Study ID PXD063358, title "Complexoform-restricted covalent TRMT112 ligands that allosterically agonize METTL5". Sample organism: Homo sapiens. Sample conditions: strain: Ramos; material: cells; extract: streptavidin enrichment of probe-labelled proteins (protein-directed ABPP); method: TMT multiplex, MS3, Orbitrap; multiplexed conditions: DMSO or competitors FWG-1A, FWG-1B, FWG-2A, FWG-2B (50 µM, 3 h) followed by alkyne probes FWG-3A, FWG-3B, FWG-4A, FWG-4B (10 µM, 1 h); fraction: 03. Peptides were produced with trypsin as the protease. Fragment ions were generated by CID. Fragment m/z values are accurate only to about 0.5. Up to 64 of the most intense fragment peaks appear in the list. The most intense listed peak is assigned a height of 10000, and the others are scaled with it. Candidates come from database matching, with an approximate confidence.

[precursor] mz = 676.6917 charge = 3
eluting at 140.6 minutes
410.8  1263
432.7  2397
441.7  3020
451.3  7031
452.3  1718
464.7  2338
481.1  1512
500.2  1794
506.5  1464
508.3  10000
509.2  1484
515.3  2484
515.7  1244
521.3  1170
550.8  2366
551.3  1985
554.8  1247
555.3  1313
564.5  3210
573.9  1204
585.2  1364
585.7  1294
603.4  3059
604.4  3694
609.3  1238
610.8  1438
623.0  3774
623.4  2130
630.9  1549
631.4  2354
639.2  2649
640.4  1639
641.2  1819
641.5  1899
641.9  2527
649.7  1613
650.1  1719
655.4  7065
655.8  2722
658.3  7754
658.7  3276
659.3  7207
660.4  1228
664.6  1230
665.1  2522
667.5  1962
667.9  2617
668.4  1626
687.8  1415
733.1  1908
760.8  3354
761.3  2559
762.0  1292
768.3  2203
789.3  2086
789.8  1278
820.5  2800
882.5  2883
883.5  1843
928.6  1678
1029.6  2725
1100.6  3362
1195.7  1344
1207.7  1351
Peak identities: y1 +K(tmtpro) (451.3) | y2 +G (508.3) | y3 +M(ox) (655.4) | y4 +L (768.3) | y5 +C(cam) (928.6) | y5 2+ (464.7) | y6 2+ +A (500.2) | y7 2+ +F (573.9) | y8 2+ +V (623.4) | b5 (882.5) | b5 2+ (441.7) | b6 +F (1029.6) | b6 2+ (515.3) | b7 +A (1100.6) | b7 2+ (550.8) | b8 2+ +C(cam) (630.9) | b10 2+ +LM(ox) (760.8) | b11 2+ +G (789.8) | b6-H2O 2+ (506.5) | y2 iso1 (509.2) | b5 iso1 (883.5)
Assignment: (tmtpro)-M(ox)VMTVFAC(cam)LM(ox)GK(tmtpro), 70%; or (tmtpro)-MVM(ox)TVFAC(cam)LM(ox)GK(tmtpro), 30%
Observed mass: 2027.053 Da